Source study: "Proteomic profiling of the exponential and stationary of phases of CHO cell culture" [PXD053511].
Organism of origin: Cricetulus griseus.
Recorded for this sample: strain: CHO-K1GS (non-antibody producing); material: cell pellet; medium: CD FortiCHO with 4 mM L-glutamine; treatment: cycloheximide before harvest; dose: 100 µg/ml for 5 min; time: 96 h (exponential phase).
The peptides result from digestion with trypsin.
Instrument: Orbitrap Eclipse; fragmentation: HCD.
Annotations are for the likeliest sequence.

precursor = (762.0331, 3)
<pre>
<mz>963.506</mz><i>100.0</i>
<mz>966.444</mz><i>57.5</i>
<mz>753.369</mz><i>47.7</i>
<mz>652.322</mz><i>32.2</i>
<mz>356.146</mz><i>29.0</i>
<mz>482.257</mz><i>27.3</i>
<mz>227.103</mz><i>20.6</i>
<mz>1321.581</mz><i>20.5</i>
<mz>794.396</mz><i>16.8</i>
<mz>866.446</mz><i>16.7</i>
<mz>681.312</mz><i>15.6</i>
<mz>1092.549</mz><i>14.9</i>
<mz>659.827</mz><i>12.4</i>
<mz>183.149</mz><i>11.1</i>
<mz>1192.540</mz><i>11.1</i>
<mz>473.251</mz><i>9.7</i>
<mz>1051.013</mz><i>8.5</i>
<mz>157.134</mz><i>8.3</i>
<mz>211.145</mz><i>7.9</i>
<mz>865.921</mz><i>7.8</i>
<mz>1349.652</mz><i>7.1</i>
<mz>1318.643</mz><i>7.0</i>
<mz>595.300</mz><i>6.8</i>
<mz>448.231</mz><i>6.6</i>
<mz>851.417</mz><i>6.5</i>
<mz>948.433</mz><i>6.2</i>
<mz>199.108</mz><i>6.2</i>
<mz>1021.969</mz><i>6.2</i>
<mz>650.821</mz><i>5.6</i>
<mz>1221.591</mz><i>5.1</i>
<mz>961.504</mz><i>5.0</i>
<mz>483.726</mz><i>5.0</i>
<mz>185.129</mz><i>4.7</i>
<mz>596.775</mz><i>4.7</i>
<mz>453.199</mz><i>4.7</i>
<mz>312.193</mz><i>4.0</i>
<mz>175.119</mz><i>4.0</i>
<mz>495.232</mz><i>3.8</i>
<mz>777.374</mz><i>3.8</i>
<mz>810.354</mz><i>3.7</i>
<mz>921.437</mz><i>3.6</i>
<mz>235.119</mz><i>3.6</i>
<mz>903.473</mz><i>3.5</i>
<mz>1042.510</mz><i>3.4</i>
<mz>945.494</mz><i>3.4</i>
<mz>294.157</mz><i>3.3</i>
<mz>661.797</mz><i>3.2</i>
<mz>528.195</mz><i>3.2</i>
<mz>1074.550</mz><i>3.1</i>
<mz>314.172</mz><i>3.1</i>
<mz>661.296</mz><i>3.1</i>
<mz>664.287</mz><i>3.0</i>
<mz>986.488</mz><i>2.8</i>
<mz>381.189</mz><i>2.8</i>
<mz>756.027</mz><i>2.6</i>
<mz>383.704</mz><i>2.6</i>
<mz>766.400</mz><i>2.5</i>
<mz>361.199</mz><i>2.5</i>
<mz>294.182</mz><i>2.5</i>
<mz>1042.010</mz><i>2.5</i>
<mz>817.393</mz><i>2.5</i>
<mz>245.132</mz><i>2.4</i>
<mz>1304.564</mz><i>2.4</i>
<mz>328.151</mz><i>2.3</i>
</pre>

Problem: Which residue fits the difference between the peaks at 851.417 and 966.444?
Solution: The spacing of 115.027 matches aspartate (D), whose residue mass is 115.027.

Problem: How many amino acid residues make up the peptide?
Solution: Residues: 20.

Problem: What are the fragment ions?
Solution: 175.12: y1 +R; 361.20: y2 +W; 448.23: y3 +S; 595.30: y4 +F; 652.32: y5 +G; 753.37: y6 +T; 866.45: y7 +L; 963.51: y8 +P; 482.26: y8^2; 1092.55: y9 +E; 1221.59: y10 +E; 1318.64: y11 +P; 659.83: y11^2; 294.16: b3 +VGH; 381.19: b4 +S; 495.23: b5 +N; 681.31: b6 +W; 794.40: b7 +L; 851.42: b8 +G; 966.44: b9 +D; 483.73: b9^2; 1192.54: b11 +PE; 596.78: b11^2; 1321.58: b12 +E; 661.30: b12^2; 945.49: y8-H2O; 473.25: y8-H2O^2; 650.82: y11-H2O^2; 664.29: b6-NH3; 777.37: b7-NH3; 948.43: b9-H2O; 1304.56: b12-NH3; 766.40: a7; 756.03: precursor-H2O^3; 183.15: internal PL-CO; 199.11: internal PE-CO; 211.15: internal PL; 227.10: internal PE; 294.18: internal PLT-H2O; 312.19: internal PLT; 356.15: internal PEE; 453.20: internal PEEP; 661.80: b12^2 iso1

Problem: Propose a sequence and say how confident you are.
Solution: VGHSNWLGDPEEPLTGFSWR
Certainty: very strong
Other possibilities: n/a

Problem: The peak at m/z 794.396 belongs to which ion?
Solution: m/z: 794.396 | Ion: b7 | Description: the first 7 residues (VGHSNWL), charge 1+